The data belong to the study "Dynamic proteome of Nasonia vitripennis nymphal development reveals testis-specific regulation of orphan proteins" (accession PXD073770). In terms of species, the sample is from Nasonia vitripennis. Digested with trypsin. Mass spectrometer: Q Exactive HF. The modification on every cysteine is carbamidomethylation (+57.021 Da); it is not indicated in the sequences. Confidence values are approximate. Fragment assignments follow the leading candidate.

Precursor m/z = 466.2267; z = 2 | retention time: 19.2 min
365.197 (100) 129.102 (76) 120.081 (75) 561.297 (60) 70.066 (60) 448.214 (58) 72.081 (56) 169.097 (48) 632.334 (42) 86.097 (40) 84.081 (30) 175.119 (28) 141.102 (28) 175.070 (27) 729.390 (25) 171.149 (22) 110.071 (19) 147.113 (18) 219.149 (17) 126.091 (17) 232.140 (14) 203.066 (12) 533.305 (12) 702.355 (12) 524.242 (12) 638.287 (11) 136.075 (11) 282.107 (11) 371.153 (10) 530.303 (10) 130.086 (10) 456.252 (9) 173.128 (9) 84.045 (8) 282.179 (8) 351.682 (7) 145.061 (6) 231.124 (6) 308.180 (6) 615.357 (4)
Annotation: 70.066 is imm(P), 84.045 is imm(E-H2O), 86.097 is imm(L/I), 141.102 is PA-CO internal, 169.097 is PA internal, 175.070 is a2, 175.119 is y1, 203.066 is b2, 232.140 is y2, 282.107 is b3-H2O, 282.179 is PAI internal, 365.197 is y7++, 371.153 is b4, 448.214 is y4, 561.297 is y5, 632.334 is y6, 729.390 is y7
Top candidate: DSPAISEGR
Estimated probability: 0.99
Other possibilities: nothing close
Chemical formula: C37H62N12O16; Mass error: -2.0 ppm; Backbone bonds with an ion: 6 of 8; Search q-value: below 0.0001; Protein match: Aspartate aminotransferase (100120655, A0A7M7HB28); Location: 90-98; Precursor neutral mass: 930.439 Da; Stretches of unproven order: D1-S2, S6-E7